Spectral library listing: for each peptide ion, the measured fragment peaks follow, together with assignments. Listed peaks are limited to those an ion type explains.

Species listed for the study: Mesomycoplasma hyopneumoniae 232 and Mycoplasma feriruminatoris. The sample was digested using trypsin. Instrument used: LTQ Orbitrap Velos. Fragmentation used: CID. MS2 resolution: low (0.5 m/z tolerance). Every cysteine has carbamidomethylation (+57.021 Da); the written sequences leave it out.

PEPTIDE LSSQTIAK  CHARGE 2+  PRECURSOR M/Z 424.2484
147.17 2 y1
173.08 8 a2
183.15 4 b2-H2O
201.07 13 b2
218.18 3 y2
315.23 100 y6-H2O²⁺
324.24 3 y6²⁺
398.27 2 b4-H2O
432.26 4 y4
560.36 4 y5
629.37 10 y6-H2O
647.38 63 y6
648.39 14 y6 isotope
716.50 3 y7-H2O
734.41 21 y7
735.38 6 y7 isotope
Estimated probability: 99%

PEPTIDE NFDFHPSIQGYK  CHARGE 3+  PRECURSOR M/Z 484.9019
234.14 9 a2
262.19 4 b2
367.26 4 y3
368.35 1 y3 isotope
396.91 26 y7²⁺
495.34 5 y4
496.47 1 y4 isotope
539.01 30 y9²⁺
596.53 100 y10²⁺
608.45 3 y5
609.46 1 y5 isotope
670.10 16 y11²⁺
695.43 2 y6
792.49 7 y7
793.51 3 y7 isotope
Estimated probability: 99%

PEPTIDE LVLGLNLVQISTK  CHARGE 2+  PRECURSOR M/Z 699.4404
213.05 6 b2
248.16 4 y2
326.26 3 b3
335.15 28 y3
355.21 4 a4
383.19 7 b4
448.24 23 y4
449.26 3 y4 isotope
468.29 8 a5
496.32 7 b5
497.27 3 b5 isotope
508.37 4 y9²⁺
558.33 5 y5-H2O
559.33 6 y5-NH3
576.23 46 y5
577.29 7 y5 isotope
593.47 100 y11²⁺
610.36 10 b6
643.05 4 y12²⁺
657.34 3 y6-H2O
675.40 18 y6
706.44 6 b7-NH3
723.46 9 b7
724.53 3 b7 isotope
788.49 34 y7
789.48 9 y7 isotope
805.51 11 b8-NH3
806.53 4 b8-NH3 isotope
822.52 9 b8
823.64 4 b8 isotope
902.52 71 y8
903.51 24 y8 isotope
933.62 3 b9-NH3
950.60 10 b9
951.61 5 b9 isotope
1015.61 14 y9
1016.67 7 y9 isotope
1046.71 4 b10-NH3
1063.67 17 b10
1064.69 9 b10 isotope
1072.61 48 y10
1073.61 20 y10 isotope
1150.60 6 b11
1151.69 4 b11 isotope
1185.70 39 y11
1186.71 17 y11 isotope
Estimated probability: 99%